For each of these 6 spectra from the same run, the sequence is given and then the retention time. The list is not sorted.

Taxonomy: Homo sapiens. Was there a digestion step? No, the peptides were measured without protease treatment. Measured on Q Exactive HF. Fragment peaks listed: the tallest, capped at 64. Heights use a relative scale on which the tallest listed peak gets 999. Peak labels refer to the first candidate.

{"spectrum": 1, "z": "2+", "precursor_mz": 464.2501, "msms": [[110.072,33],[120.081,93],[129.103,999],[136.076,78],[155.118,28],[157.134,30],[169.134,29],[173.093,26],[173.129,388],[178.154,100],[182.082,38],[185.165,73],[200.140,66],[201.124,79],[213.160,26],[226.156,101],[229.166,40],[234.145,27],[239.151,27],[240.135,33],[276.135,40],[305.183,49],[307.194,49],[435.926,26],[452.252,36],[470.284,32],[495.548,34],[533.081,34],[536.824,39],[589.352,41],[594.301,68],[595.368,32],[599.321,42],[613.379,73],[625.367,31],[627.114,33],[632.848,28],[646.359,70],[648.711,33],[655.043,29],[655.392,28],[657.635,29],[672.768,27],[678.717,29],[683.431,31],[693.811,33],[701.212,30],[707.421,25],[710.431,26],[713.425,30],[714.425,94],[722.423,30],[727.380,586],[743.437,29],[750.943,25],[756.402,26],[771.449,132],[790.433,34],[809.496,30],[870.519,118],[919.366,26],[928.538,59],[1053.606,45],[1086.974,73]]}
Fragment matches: y2 at 234.145, y3 at 305.183, y4 at 452.252, y5 at 599.321, y7 at 727.380, b2 at 201.124, y1-H2O at 129.103, b3-H2O at 240.135, a2 at 173.129, internal GAF at 276.135, imm F at 120.081
Peptide candidates:
- TVGAFFASK (very high)
Retention time: 51.1 min

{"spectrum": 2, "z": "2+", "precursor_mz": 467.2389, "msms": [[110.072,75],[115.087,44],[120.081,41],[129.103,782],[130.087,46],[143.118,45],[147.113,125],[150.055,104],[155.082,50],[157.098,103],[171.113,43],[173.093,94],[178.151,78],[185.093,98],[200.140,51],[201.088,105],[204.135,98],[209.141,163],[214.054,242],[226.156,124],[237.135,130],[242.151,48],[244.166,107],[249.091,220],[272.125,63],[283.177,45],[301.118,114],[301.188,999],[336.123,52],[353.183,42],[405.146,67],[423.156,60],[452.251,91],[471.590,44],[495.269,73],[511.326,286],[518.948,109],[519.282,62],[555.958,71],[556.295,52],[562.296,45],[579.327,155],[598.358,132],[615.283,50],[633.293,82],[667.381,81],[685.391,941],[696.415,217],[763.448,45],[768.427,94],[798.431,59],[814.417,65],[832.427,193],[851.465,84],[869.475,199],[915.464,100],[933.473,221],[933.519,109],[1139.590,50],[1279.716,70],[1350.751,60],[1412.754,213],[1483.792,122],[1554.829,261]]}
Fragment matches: y1 at 147.113, y2 at 204.135, y3 at 301.188, y5 at 511.326, y6 at 598.358, y7 at 685.391, y8 at 832.427, b2 at 249.091, b3 at 336.123, b4 at 423.156, b6 at 633.293, y1-H2O at 129.103, y1-NH3 at 130.087, y3-H2O at 283.177, y7-H2O at 667.381, y8-CH4SO at 768.427, y8-H2O at 814.417, b2-CH4SO at 185.093, b3-CH4SO at 272.125, b4-H2O at 405.146, b6-H2O at 615.283, prec at 933.473
Peptide candidates:
- TM(ox)SSPLPGK (very high)
Retention time: 30.7 min

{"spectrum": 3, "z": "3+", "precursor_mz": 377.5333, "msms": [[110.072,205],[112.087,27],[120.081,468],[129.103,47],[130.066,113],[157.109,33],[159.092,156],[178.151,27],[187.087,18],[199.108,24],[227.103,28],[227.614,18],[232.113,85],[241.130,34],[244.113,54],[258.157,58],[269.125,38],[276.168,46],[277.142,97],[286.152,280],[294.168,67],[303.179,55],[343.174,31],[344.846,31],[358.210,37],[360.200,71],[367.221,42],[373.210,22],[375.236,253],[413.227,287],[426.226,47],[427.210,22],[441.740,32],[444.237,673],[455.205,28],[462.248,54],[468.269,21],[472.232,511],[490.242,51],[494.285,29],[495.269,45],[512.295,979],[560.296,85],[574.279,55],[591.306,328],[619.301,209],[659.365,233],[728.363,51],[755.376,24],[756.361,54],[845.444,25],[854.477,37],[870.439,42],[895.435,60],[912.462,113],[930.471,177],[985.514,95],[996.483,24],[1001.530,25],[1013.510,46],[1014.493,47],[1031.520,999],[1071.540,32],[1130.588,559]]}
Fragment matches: y3 at 375.236, y4 at 512.295, y5 at 659.365, y6 at 845.444, b2 at 286.152, b3 at 472.232, b4 at 619.301, b5 at 756.361, b6 at 912.462, b7 at 1013.510, y3-NH3 at 358.210, y4-H2O at 494.285, y4-NH3 at 495.269, b2-NH3 at 269.125, b3-NH3 at 455.205, b3-H2O^2 at 227.614, b6-NH3 at 895.435, b7-NH3 at 996.483, a2 at 258.157, a3 at 444.237, a4 at 591.306, a5 at 728.363, a7 at 985.514, prec at 1130.588, internal HR at 294.168, imm H at 110.072, imm R-NH3 at 112.087, imm F at 120.081, imm W at 159.092
Peptide candidates:
- REWFHRTV (very high)
Retention time: 34.3 min

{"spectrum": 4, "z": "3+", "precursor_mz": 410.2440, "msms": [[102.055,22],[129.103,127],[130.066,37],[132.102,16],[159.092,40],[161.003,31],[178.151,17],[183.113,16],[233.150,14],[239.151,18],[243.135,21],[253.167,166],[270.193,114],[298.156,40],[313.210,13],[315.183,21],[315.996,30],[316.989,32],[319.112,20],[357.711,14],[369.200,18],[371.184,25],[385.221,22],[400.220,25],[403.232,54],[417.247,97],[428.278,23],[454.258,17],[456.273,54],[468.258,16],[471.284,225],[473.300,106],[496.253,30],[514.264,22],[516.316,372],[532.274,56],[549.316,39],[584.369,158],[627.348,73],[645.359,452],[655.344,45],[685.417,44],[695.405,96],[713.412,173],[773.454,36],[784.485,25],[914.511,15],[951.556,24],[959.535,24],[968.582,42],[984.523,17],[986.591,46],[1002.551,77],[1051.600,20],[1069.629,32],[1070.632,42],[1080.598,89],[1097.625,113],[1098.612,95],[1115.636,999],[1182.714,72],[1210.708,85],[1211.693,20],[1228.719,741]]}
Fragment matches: y1 at 132.102, y3 at 417.247, y4 at 516.316, y5 at 645.359, y6 at 773.454, y7 at 959.535, y8 at 1115.636, b2 at 270.193, b3 at 456.273, b4 at 584.369, b5 at 713.412, b7 at 968.582, b8 at 1097.625, b8^2 at 549.316, y2-H2O at 243.135, y3-NH3 at 400.220, y5-H2O at 627.348, y8-NH3 at 1098.612, b2-NH3 at 253.167, b5-H2O at 695.405, b7-NH3 at 951.556, b8-NH3 at 1080.598, a3 at 428.278, a5 at 685.417, a8 at 1069.629, prec at 1228.719, internal WK at 315.183, internal EVR at 385.221, internal RWK at 471.284, internal EVRE at 514.264, imm E at 102.055, imm W at 159.092, a8 M+1 at 1070.632
Peptide candidates:
- IRWKEVREL (very high)
Retention time: 41.4 min

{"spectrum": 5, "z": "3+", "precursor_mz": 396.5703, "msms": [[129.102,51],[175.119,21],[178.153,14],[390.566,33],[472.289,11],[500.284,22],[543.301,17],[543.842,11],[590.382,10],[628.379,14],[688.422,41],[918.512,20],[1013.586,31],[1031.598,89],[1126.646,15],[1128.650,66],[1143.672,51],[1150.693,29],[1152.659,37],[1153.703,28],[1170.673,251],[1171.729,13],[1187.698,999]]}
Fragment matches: y1 at 175.119, y5 at 688.422, y7 at 918.512, y8 at 1031.598, b4 at 500.284, b5 at 628.379, b8 at 1013.586, y4-NH3 at 543.301, a4 at 472.289, prec-H2O^3 at 390.566, prec at 1187.698
Peptide candidates:
- RLTEKTQRR (very high)
Retention time: 20.1 min

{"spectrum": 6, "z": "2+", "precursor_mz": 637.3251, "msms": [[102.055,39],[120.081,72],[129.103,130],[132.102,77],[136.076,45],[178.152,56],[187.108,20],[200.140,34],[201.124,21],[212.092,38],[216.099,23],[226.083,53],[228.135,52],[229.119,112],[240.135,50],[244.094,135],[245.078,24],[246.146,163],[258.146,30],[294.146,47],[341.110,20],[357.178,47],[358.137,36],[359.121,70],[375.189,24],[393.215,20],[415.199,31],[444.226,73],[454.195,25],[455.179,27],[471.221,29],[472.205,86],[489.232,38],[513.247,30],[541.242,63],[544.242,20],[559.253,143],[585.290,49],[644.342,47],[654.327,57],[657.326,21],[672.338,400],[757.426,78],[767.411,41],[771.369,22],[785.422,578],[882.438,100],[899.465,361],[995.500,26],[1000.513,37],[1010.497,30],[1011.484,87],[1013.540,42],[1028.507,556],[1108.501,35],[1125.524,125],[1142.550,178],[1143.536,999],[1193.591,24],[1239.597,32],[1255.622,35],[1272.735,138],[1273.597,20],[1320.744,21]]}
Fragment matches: y1 at 132.102, y2 at 246.146, y3 at 375.189, y4 at 489.232, b2 at 258.146, b3 at 444.226, b4 at 559.253, b5 at 672.338, b6 at 785.422, b6^2 at 393.215, b7 at 899.465, b8 at 1028.507, b9 at 1142.550, y2-H2O at 228.135, y2-NH3 at 229.119, y3-H2O at 357.178, y4-H2O at 471.221, y4-NH3 at 472.205, y5-NH3 at 585.290, b2-H2O at 240.135, b4-H2O at 541.242, b5-H2O at 654.327, b6-H2O at 767.411, b7-NH3 at 882.438, b8-H2O at 1010.497, b8-NH3 at 1011.484, b9-NH3 at 1125.524, a5 at 644.342, a6 at 757.426, a8 at 1000.513, internal NE-CO at 216.099, internal NE-H2O at 226.083, internal NE at 244.094, internal NEN at 358.137, internal WDL at 415.199, internal EWDL at 544.242, imm E at 102.055
Peptide candidates:
- KEWDLLNENI (very high)
Retention time: 73.2 min